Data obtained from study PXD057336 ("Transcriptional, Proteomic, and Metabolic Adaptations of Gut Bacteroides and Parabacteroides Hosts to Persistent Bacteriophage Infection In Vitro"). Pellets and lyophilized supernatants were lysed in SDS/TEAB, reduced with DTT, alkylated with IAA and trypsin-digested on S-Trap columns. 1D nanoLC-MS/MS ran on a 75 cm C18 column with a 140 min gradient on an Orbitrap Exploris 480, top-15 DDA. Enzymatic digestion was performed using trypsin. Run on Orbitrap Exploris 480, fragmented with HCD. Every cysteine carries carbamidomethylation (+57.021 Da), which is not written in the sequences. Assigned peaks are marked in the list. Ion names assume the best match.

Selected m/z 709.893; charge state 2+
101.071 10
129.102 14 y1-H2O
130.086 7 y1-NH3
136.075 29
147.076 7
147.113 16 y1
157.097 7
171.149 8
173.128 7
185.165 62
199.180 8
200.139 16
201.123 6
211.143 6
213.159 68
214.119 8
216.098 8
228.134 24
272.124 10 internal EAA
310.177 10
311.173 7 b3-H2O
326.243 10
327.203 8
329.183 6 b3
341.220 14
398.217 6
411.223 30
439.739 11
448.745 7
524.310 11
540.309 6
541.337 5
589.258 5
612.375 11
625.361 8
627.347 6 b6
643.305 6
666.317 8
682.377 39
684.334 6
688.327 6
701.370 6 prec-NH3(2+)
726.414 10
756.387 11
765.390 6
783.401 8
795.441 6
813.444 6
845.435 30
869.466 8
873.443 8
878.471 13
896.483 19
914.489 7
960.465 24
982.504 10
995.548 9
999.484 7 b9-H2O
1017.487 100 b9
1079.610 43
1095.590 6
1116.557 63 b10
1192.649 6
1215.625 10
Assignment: KEAANLFNEVRK
Probability correct: 0.90
Also possible: none
Modifications: none | Formula: C62H103N19O19 | Calculated mass: 1417.7678 Da | Intensity explained: 25% | Cleavages seen: 5 of 11 | Precursor neutral mass: 1417.771 Da | Stretches of unproven order: K1-A3, A4-L6, F7-E9
Another precursor seems to contribute: IVISQANSTVVGDYGTITYK (3+, m/z 710.38): 213.16 (b2) | 310.18 (y2) | 326.24 (b3) | 411.22 (y3) | 524.31 (y4) | 541.34 (b5) | 612.38 (b6) | 682.38 (y6) | 726.41 (b7) | 813.44 (b8) | 845.44 (y7) | 914.49 (b9) | 960.47 (y8) | 1215.63 (y11)